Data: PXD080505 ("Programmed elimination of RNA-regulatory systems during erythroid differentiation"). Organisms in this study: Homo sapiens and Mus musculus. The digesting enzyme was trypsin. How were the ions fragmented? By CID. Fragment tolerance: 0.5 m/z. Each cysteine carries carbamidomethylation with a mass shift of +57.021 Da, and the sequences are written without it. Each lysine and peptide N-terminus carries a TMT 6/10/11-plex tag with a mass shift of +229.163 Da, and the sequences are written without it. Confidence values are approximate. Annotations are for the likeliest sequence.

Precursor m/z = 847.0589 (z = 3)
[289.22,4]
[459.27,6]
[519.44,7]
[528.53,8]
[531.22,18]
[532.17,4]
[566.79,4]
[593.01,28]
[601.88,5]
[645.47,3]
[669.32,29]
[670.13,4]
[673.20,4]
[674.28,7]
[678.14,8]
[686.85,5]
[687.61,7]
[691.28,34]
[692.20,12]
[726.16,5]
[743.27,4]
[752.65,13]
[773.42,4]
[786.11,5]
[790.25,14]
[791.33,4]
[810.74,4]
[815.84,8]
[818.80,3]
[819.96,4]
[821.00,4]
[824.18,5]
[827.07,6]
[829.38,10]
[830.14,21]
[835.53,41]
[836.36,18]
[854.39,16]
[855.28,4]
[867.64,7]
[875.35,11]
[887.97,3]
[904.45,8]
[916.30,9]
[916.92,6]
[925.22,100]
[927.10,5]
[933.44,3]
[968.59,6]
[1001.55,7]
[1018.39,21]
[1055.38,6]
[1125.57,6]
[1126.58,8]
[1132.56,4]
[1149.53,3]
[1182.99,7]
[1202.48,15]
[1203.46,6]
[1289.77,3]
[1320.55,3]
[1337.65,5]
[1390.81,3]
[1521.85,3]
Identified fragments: y2+ +NR (289.22) | y4+ +NQ (531.22) | y5+ +C (691.28) | y6+ +V (790.25) | y7+ +N (904.45) | y8+ +N (1018.39) | y9+ +M (1149.53) | y11+ +ST (1337.65) | b2+ +DN (459.27) | b6+ (854.39) | b7+ +N (968.59) | b8+ +S (1055.38) | b9+ +F (1202.48) | b10++ +S (645.47) | b14++ (875.35) | b15++ +V (925.22) | b19++ (1182.99) | y5-H2O+ (673.20) | y5-NH3+ (674.28) | b11-H2O++ (686.85) | b4+ or y11++ (669.32) | b15-H2O++ or b15-NH3++ (916.30) | y4+ isotope (532.17) | y5+ isotope (692.20) | y6+ isotope (791.33) | b6+ isotope (855.28) | b9+ isotope (1203.46)
Possible identities:
1) DNPLGQNSFSTMNNVCNQNR [high]
Molecular formula: C99[13C]4H164N33[15N]O37S2; Monoisotopic mass: 2538.1543 Da; Precursor error: +0.2 ppm; Explained intensity: 56%; Bonds covered: 14 of 19; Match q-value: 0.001; Taxon: Mus musculus; Residues whose order the peaks leave open: D1-N2, P3-Q6, N17-Q18